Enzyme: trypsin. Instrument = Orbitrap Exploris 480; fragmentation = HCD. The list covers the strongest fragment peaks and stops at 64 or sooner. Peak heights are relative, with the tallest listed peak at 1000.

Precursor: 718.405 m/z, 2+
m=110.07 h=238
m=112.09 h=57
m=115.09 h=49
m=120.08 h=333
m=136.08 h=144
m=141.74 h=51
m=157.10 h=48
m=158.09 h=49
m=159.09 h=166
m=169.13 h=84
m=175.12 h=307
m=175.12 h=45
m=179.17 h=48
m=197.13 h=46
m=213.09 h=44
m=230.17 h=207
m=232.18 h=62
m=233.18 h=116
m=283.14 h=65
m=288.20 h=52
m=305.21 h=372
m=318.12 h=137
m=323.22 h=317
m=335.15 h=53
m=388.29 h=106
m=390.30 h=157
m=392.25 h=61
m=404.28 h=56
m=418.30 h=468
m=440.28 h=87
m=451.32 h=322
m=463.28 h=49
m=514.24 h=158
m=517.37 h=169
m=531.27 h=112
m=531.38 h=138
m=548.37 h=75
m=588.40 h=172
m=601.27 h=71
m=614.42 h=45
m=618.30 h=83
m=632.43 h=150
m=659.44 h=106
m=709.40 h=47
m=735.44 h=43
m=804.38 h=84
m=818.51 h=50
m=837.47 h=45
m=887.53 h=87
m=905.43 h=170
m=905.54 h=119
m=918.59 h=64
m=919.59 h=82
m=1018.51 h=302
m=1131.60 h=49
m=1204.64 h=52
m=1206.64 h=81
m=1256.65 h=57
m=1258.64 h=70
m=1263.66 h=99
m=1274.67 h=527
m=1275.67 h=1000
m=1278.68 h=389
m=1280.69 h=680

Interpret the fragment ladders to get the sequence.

The neutral mass calculated from the precursor m/z 718.405 and charge 2+ is 1434.795 Da.

y series (read from the C-terminus; start 19.018, water plus a proton):
y1 175.12: +156.10 = R
y2 335.15: +160.03 = C(+57.02)
y4 531.27: +196.12 = tentatively P + V, order unknown
y5 618.30: +87.03 = S
y6 804.38: +186.08 = W
y7 905.43: +101.05 = T
y8 1018.51: +113.08 = L/I
The whole peptide (MH+) lies 417.29 above the last y ion, matching L/I with the terminal +304.21

b ladder (N-terminus first), start = proton (1.007):
b1 418.30: +417.29 = L/I with the terminal +304.21
b2 531.38: +113.08 = L/I
b3 632.43: +101.05 = T
b4 818.51: +186.08 = W
b5 905.54: +87.03 = S

Result: (+304.21)-LLTWS[196.12 Da]C(+57.02)R, incomplete where a mass is shown. L is written for L/I.

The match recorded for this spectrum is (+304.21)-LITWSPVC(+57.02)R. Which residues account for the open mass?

PV accounts for the 196.12 gap (calc. 196.121).
The whole peptide comes to 1434.798 Da, against 1434.795 measured.

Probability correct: 99%
Explained peaks:
112.09  Imm-R-NH3
158.09  y1-NH3+
159.09  Imm-W
175.12  y1+
305.21  cleaved tag
318.12  y2-NH3+
335.15  y2+
390.30  a1+
418.30  b1+
514.24  y4-NH3+
531.27  y4+
531.38  b2+
601.27  y5-NH3+
614.42  b3-H2O+
618.30  y5+
632.43  b3+
709.40  precursor-H2O++
804.38  y6+
818.51  b4+
887.53  b5-H2O+
905.43  y7+
905.54  b5+
1018.51  y8+